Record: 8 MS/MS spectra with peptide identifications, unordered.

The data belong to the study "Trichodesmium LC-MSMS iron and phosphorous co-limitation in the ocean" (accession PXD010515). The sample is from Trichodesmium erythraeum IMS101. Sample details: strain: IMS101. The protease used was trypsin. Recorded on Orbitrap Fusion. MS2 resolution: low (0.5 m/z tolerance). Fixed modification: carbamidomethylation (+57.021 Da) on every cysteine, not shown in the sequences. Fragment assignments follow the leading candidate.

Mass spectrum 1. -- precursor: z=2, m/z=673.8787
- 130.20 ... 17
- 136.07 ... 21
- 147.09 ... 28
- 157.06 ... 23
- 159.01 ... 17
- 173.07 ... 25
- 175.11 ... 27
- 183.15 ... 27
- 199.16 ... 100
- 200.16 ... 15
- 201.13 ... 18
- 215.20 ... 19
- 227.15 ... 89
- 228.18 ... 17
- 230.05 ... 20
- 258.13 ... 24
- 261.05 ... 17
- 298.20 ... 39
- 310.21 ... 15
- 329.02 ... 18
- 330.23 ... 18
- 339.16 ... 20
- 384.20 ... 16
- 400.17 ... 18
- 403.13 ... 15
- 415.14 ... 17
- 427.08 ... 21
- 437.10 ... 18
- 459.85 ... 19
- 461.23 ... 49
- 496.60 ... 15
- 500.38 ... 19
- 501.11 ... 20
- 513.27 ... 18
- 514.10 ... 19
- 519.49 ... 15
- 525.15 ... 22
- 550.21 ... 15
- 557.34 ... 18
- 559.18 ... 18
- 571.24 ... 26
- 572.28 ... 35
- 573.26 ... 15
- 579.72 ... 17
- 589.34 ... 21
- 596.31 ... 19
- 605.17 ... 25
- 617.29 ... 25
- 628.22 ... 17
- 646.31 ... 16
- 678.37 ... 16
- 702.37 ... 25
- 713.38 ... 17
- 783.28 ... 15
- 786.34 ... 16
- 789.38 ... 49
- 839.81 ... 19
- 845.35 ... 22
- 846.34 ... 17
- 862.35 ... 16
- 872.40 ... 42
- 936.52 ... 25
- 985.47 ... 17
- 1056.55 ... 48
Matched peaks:
147.09: y1
461.23: y3
589.34: y4
702.37: y5
789.38: y6
936.52: y7
227.15: b2
298.20: b3
258.13: y2-NH3
571.24: y4-H2O
572.28: y4-NH3
199.16: a2
159.01: Imm-W
573.26: y4-NH3 13C
Match: LLALM(ox)SLQWQK
Est. probability: 99%
Chemical formula: C62H103N15O16S; Cleavages seen: 8 of 10; Precursor neutral mass: 1345.743 Da; Order taken from the database: W9-Q10

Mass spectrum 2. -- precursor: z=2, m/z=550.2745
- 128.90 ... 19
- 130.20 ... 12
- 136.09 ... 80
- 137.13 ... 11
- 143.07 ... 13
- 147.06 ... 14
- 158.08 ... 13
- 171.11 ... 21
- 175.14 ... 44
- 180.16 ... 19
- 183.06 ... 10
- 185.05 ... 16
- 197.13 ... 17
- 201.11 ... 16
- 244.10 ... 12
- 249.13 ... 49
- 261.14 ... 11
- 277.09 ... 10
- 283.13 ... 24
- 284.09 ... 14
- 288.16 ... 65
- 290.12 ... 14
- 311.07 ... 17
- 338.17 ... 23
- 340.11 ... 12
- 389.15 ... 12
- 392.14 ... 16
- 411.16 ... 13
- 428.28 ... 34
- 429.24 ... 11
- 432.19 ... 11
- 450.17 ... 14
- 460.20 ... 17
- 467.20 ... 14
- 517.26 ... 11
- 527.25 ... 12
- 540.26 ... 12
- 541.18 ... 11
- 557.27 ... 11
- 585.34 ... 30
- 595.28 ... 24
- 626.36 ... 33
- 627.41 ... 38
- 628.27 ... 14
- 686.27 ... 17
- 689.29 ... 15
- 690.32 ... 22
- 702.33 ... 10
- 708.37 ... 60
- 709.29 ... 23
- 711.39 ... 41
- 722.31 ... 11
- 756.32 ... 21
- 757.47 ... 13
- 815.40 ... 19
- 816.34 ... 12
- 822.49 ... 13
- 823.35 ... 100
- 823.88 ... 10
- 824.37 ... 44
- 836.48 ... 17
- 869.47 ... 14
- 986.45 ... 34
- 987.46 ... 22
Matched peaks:
175.14: y1
338.17: y2
467.20: y3
595.28: y4
708.37: y5
823.35: y6
986.45: y7
277.09: b2
392.14: b3
158.08: y1-NH3
450.17: y3-NH3
690.32: y5-H2O
249.13: a2
136.09: Imm-Y
709.29: y5 13C
987.46: y7 13C
Match: LYDLQEYR
Est. probability: 99%
Chemical formula: C50H74N12O16; Cleavages seen: 7 of 7; Precursor neutral mass: 1098.534 Da; Order taken from the database: none

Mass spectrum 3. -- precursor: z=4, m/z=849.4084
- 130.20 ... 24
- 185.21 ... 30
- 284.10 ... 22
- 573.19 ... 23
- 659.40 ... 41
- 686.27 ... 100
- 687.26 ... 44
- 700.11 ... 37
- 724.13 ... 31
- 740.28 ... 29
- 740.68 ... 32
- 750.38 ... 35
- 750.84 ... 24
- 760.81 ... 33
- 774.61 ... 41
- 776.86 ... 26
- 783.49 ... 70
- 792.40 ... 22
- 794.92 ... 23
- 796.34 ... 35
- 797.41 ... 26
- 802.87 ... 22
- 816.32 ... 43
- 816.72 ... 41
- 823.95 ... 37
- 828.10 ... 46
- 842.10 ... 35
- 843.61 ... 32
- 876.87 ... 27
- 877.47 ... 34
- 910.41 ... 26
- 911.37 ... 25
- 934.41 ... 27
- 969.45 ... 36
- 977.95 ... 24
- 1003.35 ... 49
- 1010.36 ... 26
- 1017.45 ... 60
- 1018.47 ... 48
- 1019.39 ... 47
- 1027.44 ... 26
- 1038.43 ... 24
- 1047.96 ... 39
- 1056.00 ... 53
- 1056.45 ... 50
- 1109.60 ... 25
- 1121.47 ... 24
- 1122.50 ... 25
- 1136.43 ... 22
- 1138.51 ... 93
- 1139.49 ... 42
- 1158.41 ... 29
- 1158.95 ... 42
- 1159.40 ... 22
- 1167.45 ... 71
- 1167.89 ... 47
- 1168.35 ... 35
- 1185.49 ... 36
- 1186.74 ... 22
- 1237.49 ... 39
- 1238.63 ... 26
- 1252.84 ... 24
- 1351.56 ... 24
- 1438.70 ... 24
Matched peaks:
659.40: y6
796.34: y7
910.41: y8
1138.51: y10
1237.49: y11
776.86: y14 2+
876.87: y16 2+
934.41: y17 2+
977.95: y18 2+
1027.44: y19 2+
1056.00: y20 2+
1003.35: y28 3+
573.19: b5
686.27: b6
783.49: b7
969.45: b8
1056.45: b9
1185.49: b10
1121.47: y10-NH3
1038.43: b9-H2O
1167.45: b10-H2O
687.26: b6 13C
1139.49: y10 13C
1238.63: y11 13C
Match: YSHGQLPWSEVGVSDSNNSLVNNNHGSLLNR
Est. probability: 99%
Chemical formula: C144H220N46O50; Cleavages seen: 18 of 30; Precursor neutral mass: 3393.604 Da; Order taken from the database: Y1-H3, G4-Q5, S16-N17, N18-L20, G26-R31

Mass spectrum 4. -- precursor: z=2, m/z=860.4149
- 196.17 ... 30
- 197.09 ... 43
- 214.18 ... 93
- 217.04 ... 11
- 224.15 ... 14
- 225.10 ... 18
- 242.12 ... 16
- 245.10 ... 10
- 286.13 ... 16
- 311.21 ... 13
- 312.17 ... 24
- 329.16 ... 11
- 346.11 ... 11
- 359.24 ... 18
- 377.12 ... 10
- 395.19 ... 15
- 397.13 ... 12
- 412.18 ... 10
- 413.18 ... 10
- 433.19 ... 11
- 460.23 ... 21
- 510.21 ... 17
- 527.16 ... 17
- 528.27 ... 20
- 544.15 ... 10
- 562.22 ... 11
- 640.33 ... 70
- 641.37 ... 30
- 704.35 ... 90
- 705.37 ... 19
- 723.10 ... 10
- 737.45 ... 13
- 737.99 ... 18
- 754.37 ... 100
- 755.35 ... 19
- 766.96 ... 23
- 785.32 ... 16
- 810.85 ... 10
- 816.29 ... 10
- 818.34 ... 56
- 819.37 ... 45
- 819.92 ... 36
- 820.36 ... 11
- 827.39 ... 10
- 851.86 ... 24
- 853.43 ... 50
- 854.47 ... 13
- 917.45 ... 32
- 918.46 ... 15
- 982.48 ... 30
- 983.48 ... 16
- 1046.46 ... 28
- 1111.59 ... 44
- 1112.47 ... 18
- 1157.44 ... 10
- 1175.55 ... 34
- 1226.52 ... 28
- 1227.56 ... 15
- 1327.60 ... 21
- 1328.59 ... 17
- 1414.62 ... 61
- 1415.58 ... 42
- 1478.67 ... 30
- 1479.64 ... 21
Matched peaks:
359.24: y3
460.23: y4
704.35: y6
818.34: y7
917.45: y8
1046.46: y9
1175.55: y10
1478.67: y13
242.12: b2
329.16: b3
224.15: b2-H2O
225.10: b2-NH3
311.21: b3-H2O
312.17: b3-NH3
412.18: b4-H2O
413.18: b4-NH3
527.16: b5-H2O
528.27: b5-NH3
785.32: b7-H2O
214.18: a2
705.37: y6 13C
918.46: y8 13C
1479.64: y13 13C
Match: QISTDEEVNPM(ox)TLAR
Est. probability: 99%
Chemical formula: C70H118N20O28S; Cleavages seen: 9 of 14; Precursor neutral mass: 1718.815 Da; Order taken from the database: Q1-I2, T4-D5, P10-M11, L13-R15

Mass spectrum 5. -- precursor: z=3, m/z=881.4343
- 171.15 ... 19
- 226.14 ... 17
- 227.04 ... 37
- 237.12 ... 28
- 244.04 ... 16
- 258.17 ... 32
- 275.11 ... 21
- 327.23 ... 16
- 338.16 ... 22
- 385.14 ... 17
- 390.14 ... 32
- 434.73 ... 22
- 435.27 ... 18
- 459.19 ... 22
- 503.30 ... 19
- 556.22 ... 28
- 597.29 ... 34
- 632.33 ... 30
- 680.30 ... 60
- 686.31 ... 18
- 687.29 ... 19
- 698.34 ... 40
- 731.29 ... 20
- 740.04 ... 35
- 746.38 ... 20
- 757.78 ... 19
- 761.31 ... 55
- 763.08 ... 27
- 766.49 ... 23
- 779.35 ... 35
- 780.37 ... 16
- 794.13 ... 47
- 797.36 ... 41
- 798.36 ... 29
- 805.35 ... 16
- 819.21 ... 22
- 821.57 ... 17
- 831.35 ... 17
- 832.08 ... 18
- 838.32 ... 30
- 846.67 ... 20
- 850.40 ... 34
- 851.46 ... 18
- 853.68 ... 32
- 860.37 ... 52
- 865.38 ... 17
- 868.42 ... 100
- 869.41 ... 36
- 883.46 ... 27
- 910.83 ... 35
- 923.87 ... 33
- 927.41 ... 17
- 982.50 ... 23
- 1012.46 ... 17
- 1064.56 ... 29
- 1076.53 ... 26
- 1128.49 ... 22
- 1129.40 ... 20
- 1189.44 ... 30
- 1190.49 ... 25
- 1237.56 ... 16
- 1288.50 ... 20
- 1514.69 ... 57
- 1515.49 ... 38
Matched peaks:
275.11: y2
390.14: y3
503.30: y4
632.33: y5
731.29: y6
860.37: y7
1189.44: y10
1288.50: y11
1514.69: y13
757.78: y13 2+
831.35: y14 2+
923.87: y16 2+
237.12: b2
338.16: b3
597.29: b6
698.34: b7
797.36: b8
868.42: b9
434.73: b9 2+
1128.49: b11
680.30: b7-H2O
779.35: b8-H2O
850.40: b9-H2O
780.37: b8-H2O 13C
851.46: b9-H2O 13C
869.41: b9 13C
1129.40: b11 13C
1190.49: y10 13C
Match: VHTSTATVAIM(ox)PEVDDVEVEIDQK
Est. probability: 99%
Chemical formula: C112H184N28O43S; Cleavages seen: 16 of 23; Precursor neutral mass: 2641.281 Da; Order taken from the database: V1-H2, S4-A6, P12-E13, D15-V17, Q23-K24

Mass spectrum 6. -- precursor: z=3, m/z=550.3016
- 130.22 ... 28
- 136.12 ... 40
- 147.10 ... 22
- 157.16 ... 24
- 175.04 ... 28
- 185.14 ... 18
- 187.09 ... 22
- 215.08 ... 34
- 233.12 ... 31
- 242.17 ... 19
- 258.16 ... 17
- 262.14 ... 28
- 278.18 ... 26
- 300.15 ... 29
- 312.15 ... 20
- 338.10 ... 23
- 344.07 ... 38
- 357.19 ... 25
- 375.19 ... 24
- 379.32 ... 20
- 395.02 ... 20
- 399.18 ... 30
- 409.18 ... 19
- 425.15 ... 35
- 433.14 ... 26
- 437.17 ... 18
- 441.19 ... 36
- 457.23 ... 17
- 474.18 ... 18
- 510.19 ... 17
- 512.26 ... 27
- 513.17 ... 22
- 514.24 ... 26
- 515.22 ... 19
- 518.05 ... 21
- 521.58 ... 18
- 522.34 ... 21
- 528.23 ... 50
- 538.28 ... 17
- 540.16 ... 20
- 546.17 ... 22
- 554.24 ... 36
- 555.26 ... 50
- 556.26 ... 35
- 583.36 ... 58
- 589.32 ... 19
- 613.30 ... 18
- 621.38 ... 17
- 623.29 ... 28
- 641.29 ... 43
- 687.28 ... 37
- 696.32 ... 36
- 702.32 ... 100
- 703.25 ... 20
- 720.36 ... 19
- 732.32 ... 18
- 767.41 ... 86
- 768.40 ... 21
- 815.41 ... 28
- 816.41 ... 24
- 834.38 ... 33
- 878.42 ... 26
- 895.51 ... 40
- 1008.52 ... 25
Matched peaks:
147.10: y1
375.19: y3
512.26: y4
583.36: y5
696.32: y6
767.41: y7
895.51: y8
1008.52: y9
521.58: y14 3+
185.14: b2
300.15: b3
399.18: b4
528.23: b5
641.29: b6
702.32: b13 2+
357.19: y3-H2O
878.42: y8-NH3
510.19: b5-H2O
623.29: b6-H2O
157.16: a2
613.30: a6
768.40: y7 13C
Match: SPDVELLQAIAHEVK
Est. probability: 99%
Chemical formula: C73H121N19O24; Cleavages seen: 14 of 14; Precursor neutral mass: 1647.883 Da; Order taken from the database: none

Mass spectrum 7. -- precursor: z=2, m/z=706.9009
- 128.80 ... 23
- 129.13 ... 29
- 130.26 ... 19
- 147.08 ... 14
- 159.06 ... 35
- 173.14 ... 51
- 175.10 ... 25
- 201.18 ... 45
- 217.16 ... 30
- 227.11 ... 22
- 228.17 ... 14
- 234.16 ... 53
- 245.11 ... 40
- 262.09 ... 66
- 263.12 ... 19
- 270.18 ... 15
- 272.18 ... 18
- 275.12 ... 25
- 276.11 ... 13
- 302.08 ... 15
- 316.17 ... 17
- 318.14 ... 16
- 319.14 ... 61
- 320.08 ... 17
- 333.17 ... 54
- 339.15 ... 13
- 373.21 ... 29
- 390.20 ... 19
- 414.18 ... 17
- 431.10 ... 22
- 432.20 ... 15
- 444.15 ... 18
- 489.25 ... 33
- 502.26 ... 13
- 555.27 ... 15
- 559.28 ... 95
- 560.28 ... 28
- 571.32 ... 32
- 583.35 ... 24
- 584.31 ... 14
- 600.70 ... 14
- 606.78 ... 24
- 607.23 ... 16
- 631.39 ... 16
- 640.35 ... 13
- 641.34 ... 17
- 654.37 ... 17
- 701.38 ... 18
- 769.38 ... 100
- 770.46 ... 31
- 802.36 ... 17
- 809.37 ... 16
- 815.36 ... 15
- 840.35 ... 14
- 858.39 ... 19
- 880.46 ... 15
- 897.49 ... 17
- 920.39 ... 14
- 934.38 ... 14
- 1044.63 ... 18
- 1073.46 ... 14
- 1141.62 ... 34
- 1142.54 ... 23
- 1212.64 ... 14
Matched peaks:
147.08: y1
333.17: y2
559.28: y4
769.38: y6
897.49: y7
1044.63: y8
1141.62: y9
571.32: y9 2+
1212.64: y10
606.78: y10 2+
201.18: b2
272.18: b3
129.13: y1-H2O
316.17: y2-NH3
880.46: y7-NH3
173.14: a2
654.37: y5-H2O or y11-H2O 2+
159.06: Imm-W
560.28: y4 13C
770.46: y6 13C
1142.54: y9 13C
Match: SIAPFKPLPEWK
Est. probability: 99%
Chemical formula: C70H105N15O16; Cleavages seen: 8 of 11; Precursor neutral mass: 1411.787 Da; Order taken from the database: S1-I2, P7-L8, P9-E10

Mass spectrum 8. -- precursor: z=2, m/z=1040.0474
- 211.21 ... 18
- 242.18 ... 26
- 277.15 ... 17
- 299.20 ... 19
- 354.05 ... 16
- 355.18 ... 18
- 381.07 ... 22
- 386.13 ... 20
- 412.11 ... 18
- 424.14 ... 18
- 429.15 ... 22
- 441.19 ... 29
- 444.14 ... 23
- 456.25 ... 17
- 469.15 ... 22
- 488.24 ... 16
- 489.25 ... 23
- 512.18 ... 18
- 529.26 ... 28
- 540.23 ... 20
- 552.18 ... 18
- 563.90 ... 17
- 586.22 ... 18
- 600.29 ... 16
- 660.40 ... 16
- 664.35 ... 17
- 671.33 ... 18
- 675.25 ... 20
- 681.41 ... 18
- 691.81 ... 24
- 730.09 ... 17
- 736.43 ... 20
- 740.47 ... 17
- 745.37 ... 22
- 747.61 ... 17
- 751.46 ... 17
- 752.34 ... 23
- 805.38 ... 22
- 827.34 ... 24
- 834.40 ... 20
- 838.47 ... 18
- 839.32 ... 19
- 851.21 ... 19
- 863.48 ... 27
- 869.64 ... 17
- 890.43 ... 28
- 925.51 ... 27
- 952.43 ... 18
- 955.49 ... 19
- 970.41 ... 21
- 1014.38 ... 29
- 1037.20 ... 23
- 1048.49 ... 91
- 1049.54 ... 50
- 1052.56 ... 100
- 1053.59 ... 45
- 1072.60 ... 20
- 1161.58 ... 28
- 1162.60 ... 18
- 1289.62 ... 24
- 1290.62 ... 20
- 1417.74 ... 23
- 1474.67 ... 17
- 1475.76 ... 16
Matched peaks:
751.46: y6
838.47: y7
1048.49: y9
1161.58: y10
1289.62: y11
1417.74: y12
1474.67: y13
242.18: b2
354.05: b3-NH3
441.19: b4-NH3
1014.38: b9-NH3
890.43: a8
1049.54: y9 13C
1162.60: y10 13C
1290.62: y11 13C
1475.76: y13 13C
Match: IQESFGQQLPLSTLFTNR
Est. probability: 90%
Chemical formula: C93H147N25O29; Cleavages seen: 8 of 17; Precursor neutral mass: 2078.080 Da; Order taken from the database: I1-Q2, E3-F5, P10-L11, T13-R18